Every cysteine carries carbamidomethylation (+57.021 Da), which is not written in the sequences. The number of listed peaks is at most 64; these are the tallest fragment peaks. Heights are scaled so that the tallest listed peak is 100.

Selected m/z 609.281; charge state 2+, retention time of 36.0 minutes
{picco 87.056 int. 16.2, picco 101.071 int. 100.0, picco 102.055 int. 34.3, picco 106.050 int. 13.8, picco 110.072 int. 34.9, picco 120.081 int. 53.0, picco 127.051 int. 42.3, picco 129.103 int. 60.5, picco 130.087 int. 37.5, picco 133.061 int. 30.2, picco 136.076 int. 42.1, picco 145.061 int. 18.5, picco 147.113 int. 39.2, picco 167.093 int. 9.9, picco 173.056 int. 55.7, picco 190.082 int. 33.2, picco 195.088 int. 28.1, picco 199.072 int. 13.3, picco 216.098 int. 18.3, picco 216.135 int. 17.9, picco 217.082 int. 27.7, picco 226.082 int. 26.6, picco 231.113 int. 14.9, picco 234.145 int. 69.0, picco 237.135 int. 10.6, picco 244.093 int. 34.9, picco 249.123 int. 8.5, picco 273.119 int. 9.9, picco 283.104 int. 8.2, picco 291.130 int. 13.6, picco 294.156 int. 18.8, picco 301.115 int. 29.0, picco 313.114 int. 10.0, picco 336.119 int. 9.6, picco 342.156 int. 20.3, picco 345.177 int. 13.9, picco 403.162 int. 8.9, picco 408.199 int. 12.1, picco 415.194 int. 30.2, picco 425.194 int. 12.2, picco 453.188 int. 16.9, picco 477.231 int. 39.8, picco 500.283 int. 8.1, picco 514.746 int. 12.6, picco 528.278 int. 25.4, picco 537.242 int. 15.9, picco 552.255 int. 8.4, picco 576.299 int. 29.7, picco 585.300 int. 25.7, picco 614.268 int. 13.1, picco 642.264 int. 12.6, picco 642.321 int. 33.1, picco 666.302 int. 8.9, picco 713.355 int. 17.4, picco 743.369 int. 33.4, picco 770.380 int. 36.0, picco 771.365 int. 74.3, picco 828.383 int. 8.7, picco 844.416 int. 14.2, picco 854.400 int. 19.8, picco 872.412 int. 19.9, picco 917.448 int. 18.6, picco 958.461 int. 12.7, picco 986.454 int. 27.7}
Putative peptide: GDQFGHVNESK
Confidence in the match: very strong
Elemental formula: C51H76N16O19
Intensity explained: 51%
Bond coverage: 8 of 10
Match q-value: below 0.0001
Protein: Arginine--tRNA ligase (argS, Q932F6)
Position in protein: 109-119
Taxon: Staphylococcus aureus
Residues the ladder does not order: G1-D2, N8-E9
Identified fragments:
ion	m/z
imm. N	87.056
imm. Q	101.071
imm. E	102.055
imm. H	110.072
imm. F	120.081
y1-H2O	129.103
y1-NH3	130.087
a2	145.061
y1	147.113
b2	173.056
y2-H2O	216.135
y2	234.145
a3	273.119
b3-H2O	283.104
int(GHV)	294.156
b3	301.115
int(FGH)	342.156
y3-H2O	345.177
int(GHVN)	408.199
y4	477.231
y9-NH3++	514.746
y5	576.299
a6	614.268
b6	642.264
y6	713.355
y7	770.380
y8	917.448

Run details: Biological source: Staphylococcus aureus. The sample: strain: SA191REV (sequence type 239); material: cells; medium: LB. Protease: trypsin. The mass spectrometer was Q Exactive HF.